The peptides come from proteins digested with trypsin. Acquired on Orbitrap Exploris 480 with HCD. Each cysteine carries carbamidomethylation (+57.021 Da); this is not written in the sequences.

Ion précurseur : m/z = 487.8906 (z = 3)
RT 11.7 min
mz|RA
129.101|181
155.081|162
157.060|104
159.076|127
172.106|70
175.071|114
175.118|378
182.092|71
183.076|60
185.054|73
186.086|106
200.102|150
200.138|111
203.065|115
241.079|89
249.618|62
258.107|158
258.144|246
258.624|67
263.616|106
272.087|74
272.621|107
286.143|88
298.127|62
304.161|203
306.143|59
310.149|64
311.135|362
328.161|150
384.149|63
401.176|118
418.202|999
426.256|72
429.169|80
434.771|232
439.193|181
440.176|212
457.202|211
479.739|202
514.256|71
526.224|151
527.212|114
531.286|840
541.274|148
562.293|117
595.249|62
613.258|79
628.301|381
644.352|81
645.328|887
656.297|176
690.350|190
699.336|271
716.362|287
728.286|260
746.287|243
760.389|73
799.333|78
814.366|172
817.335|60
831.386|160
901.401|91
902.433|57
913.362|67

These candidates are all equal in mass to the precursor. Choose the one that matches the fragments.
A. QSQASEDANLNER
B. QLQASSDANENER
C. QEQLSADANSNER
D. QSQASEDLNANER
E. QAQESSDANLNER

E, QAQESSDANLNER. The b and y ions that match come to 9 for A, 3 for B, 5 for C, 6 for D and 12 for E.

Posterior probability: 0.99
Interpreted peaks: {"157.060": "int SS-H2O", "172.106": "a2+", "175.071": "int SS", "175.118": "y1+", "182.092": "b2-H2O+", "183.076": "b2-NH3+", "185.054": "int SD-H2O", "186.086": "int AN", "200.102": "b2+", "203.065": "int SD", "258.107": "int QE", "304.161": "y2+", "310.149": "b3-H2O+", "311.135": "b3-NH3+", "328.161": "b3+", "401.176": "y3-NH3+", "418.202": "y3+", "439.193": "b4-H2O+", "440.176": "b4-NH3+", "457.202": "b4+", "514.256": "y4-NH3+", "526.224": "b5-H2O+", "527.212": "b5-NH3+", "531.286": "y4+", "613.258": "b6-H2O+", "628.301": "y5-NH3+", "645.328": "y5+", "699.336": "y6-NH3+", "716.362": "y6+", "728.286": "b7-H2O+", "746.287": "b7+", "814.366": "y7-NH3+", "817.335": "b8+", "831.386": "y7+", "901.401": "y8-NH3+", "913.362": "b9-H2O+"}